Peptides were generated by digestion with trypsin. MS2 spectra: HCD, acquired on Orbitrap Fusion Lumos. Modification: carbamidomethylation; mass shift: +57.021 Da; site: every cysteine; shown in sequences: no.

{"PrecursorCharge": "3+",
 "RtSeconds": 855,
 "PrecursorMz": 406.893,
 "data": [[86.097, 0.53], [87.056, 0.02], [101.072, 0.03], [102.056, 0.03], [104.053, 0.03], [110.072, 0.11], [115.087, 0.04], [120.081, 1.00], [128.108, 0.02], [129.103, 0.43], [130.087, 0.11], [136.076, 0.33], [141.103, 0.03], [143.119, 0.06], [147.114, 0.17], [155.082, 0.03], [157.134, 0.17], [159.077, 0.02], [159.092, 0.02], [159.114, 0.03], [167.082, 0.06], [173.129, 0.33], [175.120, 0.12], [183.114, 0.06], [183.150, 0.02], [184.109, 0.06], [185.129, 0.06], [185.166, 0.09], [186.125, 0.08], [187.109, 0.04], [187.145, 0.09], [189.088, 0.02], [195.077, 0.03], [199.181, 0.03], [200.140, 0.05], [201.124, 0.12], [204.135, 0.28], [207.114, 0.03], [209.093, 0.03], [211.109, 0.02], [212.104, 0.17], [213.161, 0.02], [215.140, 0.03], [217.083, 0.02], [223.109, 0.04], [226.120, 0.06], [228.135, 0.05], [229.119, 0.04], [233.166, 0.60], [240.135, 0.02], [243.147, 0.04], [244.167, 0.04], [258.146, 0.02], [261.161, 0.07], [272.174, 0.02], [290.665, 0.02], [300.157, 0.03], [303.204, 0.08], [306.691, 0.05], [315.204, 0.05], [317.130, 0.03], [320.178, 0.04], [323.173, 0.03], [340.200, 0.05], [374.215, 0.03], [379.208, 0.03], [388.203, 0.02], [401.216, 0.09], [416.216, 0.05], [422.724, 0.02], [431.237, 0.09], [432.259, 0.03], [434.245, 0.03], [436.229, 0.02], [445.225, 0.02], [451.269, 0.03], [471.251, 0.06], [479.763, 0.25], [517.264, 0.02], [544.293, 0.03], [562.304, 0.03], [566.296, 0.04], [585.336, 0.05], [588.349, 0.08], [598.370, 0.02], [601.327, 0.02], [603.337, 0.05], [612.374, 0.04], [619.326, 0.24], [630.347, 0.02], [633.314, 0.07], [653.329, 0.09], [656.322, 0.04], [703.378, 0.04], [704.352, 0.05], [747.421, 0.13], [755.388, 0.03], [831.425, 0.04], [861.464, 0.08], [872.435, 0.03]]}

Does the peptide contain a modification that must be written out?
Modifications to report: none.

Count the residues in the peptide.
It contains 12 residues.

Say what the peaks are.
- 147.114: y1 +K
- 204.135: y2 +G
- 303.204: y3 +V
- 434.245: y4 +M
- 562.304: y6 +GA
- 619.326: y7 +G
- 747.421: y8 +K
- 374.215: y8^2
- 861.464: y9 +N
- 431.237: y9^2
- 479.763: y10^2 +P
- 320.178: y10^3
- 261.161: b2 +FL
- 129.103: y1-H2O
- 130.087: y1-NH3
- 186.125: y2-H2O
- 187.109: y2-NH3
- 422.724: y9-NH3^2
- 471.251: y10-NH3^2
- 340.200: b3-H2O
- 233.166: a2
- 401.216: precursor-NH3^3
- 184.109: int. PN-CO
- 212.104: int. PN
- 243.147: int. NK
- 317.130: int. GGAM
- 86.097: immonium L/I
- 87.056: immonium N
- 104.053: immonium M
- 120.081: immonium F

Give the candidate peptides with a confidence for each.
FLPNKGGAMVGK
Posterior probability: 0.99
Other possibilities: none found